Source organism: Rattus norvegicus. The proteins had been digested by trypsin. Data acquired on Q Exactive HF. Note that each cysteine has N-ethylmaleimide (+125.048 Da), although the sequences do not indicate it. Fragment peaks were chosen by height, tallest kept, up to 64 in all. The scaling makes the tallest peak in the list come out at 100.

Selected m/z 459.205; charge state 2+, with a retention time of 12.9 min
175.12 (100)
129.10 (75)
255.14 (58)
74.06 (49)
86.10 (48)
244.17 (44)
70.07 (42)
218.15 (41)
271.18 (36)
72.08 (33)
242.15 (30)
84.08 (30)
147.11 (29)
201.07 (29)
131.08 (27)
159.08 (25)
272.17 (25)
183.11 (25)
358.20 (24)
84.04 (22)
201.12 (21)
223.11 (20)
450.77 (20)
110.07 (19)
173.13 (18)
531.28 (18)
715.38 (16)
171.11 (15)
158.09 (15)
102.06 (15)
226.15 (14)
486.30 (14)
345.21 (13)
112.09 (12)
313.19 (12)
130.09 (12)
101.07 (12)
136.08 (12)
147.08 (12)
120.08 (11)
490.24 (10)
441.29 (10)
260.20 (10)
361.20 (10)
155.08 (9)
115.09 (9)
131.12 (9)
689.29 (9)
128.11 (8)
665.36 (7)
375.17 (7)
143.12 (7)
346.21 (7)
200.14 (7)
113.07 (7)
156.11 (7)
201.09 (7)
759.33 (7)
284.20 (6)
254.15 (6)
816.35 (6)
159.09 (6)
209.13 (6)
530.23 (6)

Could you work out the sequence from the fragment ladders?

Precursor m/z 459.205, charge 2+, neutral mass 916.395 Da.

y series, C-terminal end first, starting from the mass of water plus a proton (19.018):
y1 147.11: +128.09 = K
y2 244.17: +97.06 = P
y3 345.21: +101.04 = T
y(n) 531.28: +186.07 = tentatively W, or A + D, or E + G, order unknown
y(n) 759.33: +228.05 = C(+125.05)
y(n) 816.35: +57.02 = G
Remainder from the last y ion to MH+: 101.05 = T

That gives TGC<gap 186.07>TPK; these steps do not settle the rest.

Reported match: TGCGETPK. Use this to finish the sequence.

- GE: calculated 186.064, observed 186.07
Peptide mass: 916.396 Da (calculated).

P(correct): 99%
Fragment matches:
70.07 imm. P
74.06 a1
84.04 imm. E-H2O
84.08 imm. K-NH3
102.06 imm. E
129.10 y1-H2O
130.09 y1-NH3
131.08 a2
147.11 y1
159.08 b2
226.15 y2-H2O
244.17 y2
345.21 y3
531.28 y5
759.33 y6
816.35 y7